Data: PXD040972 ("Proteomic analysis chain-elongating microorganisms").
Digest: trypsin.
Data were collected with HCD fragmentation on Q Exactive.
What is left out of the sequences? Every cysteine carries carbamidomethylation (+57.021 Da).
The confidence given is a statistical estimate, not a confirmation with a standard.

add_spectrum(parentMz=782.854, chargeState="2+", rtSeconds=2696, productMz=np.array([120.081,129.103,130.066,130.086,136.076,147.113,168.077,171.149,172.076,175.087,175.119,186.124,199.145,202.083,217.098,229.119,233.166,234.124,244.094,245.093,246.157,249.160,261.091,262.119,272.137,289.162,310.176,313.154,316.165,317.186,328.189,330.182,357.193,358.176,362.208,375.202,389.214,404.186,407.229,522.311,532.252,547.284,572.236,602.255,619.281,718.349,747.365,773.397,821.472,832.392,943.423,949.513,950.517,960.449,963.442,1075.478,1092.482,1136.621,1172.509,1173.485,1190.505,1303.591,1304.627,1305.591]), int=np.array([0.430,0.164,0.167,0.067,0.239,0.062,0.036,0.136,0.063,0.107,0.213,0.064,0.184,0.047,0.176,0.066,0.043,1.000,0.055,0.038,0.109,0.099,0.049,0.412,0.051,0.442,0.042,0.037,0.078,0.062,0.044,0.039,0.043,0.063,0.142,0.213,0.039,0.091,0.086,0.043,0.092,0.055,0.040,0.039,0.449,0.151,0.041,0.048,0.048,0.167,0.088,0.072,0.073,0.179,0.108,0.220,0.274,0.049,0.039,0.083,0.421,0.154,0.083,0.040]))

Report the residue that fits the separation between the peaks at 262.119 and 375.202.
The interval measures 113.083 and matches leucine or isoleucine (L/I), residue mass 113.084.

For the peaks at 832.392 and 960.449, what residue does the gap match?
The gap equals 128.057 and corresponds to glutamine (Q), which has a residue mass of 128.059.

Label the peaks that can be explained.
175.119 y1 | 289.162 y2 | 404.186 y3 | 532.252 y4 | 619.281 y5 | 718.349 y6 | 832.392 y7 | 960.449 y8 | 1075.478 y9 | 1190.505 y10 | 1303.591 y11 | 262.119 b2 | 375.202 b3 | 272.137 y2-NH3 | 602.255 y5-NH3 | 943.423 y8-NH3 | 1173.485 y10-NH3 | 245.093 b2-NH3 | 357.193 b3-H2O | 358.176 b3-NH3 | 234.124 a2 | 229.119 int(ID) | 244.094 int(DQ) | 120.081 F immonium

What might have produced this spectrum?
- NFIDDQNVSQDNR | secure, 99%

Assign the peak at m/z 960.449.
The peak at m/z 960.449 is the ion y8, which here means the last 8 residues (QNVSQDNR), charge 1+.

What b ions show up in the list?
b2 and b3.

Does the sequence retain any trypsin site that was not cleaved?
It has none.

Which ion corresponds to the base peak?
The ion at m/z 234.124 is a2, corresponding to the first 2 residues (NF), charge 1+, minus CO.